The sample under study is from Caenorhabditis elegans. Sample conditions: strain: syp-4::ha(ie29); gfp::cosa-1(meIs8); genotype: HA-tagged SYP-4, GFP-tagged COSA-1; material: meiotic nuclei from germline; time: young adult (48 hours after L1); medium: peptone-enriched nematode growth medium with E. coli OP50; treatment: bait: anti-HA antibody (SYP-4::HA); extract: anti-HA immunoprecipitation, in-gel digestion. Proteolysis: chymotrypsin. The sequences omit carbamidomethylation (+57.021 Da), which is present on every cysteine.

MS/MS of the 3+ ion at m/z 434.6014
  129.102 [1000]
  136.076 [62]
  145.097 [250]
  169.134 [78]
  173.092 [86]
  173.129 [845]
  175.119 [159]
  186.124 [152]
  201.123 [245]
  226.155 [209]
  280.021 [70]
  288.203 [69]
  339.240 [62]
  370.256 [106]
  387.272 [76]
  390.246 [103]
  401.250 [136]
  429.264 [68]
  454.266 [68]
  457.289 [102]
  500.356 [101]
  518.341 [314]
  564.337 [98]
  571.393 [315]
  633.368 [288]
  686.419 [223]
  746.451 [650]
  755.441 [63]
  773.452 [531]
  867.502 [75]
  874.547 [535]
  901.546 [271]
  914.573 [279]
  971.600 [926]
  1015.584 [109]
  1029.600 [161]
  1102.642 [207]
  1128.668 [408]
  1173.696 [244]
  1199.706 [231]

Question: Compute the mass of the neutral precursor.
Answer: The value is 1300.782 Da, the product of (m/z − 1.00728) and 3.

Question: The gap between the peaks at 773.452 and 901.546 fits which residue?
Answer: The two peaks differ by 128.094; this matches lysine (K), residue mass 128.095.

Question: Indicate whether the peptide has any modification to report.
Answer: No.

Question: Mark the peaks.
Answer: 387.272 y3 | 500.356 y4 | 571.393 y5 | 686.419 y6 | 773.452 y7 | 901.546 y8 | 1173.696 y11 | 401.250 b4 | 755.441 y7-H2O

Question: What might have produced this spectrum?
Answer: KSGKKSDAIRVL - near certain